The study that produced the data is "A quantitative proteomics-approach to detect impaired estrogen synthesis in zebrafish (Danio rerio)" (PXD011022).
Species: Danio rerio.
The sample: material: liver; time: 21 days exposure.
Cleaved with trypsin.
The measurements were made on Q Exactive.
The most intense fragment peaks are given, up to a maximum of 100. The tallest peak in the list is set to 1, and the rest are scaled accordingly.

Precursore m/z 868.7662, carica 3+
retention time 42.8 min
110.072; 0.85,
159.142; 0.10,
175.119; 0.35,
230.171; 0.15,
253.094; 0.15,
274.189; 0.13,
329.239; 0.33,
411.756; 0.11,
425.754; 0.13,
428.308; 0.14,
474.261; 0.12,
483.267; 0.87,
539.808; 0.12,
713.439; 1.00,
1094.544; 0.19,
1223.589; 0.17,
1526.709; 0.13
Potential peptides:
#1 [+229.1629]-VVLGDHDISTDEGTEQYIEVR | very strong
Modified residues: a TMT 6/10/11-plex tag on the N-terminus | Elemental formula: C109[13C]4H179N28[15N]O41 | Precursor mass error: -5.8 ppm | Bonds covered: 10 of 20 | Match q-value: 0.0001 | Source protein: pancreatic elastase (cela1.5, Q6DHC9) | Organism: Danio rerio | Neutral mass: 2603.277 Da
Fragment matches: [(175.119, "y1 +R"), (274.189, "y2 +V"), (1094.544, "y9"), (1223.589, "y10 +E"), (1526.709, "y13 +STD"), (329.239, "b1 +[+229.1629]-V"), (428.308, "b2 +V"), (713.439, "b5 +LGD"), (425.754, "b6++ +H"), (483.267, "b7++ +D"), (539.808, "b8++ +I"), (474.261, "b7-H2O++"), (253.094, "int(DH)"), (110.072, "H immonium"), (230.171, "intact tag")]